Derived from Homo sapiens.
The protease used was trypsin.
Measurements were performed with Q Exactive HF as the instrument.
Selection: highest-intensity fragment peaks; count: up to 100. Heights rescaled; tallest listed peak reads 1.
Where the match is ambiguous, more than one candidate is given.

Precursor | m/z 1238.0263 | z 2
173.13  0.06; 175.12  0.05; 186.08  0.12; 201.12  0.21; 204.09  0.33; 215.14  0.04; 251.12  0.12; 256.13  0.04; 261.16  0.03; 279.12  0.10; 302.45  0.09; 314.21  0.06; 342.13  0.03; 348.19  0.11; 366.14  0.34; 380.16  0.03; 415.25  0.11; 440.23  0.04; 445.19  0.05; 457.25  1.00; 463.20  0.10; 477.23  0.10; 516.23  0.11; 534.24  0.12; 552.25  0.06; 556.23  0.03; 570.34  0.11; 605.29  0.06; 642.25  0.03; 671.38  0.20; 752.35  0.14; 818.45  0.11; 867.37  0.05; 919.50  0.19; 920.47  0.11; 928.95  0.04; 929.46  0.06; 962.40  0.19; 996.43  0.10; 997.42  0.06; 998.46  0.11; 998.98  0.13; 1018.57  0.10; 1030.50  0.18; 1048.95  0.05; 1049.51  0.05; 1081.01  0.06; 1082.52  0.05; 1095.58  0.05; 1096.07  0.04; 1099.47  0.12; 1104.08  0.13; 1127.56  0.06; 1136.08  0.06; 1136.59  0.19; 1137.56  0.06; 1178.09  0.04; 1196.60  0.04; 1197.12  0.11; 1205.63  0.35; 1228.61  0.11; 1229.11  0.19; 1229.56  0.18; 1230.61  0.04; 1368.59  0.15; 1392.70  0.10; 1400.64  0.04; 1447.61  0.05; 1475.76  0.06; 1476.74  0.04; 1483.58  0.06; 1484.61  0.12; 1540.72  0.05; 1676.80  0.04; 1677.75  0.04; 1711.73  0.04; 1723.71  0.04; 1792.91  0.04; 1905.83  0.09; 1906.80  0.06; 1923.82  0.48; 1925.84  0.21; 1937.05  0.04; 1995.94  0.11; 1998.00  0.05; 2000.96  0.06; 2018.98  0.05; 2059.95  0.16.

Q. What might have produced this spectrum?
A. MFTTAPDQ(deam)VDKEDEDFQESNK (prob. 85%)

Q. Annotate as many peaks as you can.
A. 251.12 (a2), 261.16 (y2), 279.12 (b2), 342.13 (internal-PDQ(deam)), 348.19 (y3), 380.16 (b3), 463.20 (b4-H2O), 477.23 (y4), 534.24 (b5-H2O), 552.25 (b5), 556.23 (internal-PDQ(deam)VD), 605.29 (y5), 752.35 (y6), 867.37 (y7), 962.40 (y16 2+), 996.43 (y8), 1368.59 (y11), 1711.73 (y14), 1723.71 (b15), 1906.80 (y16-NH3), 1923.82 (y16)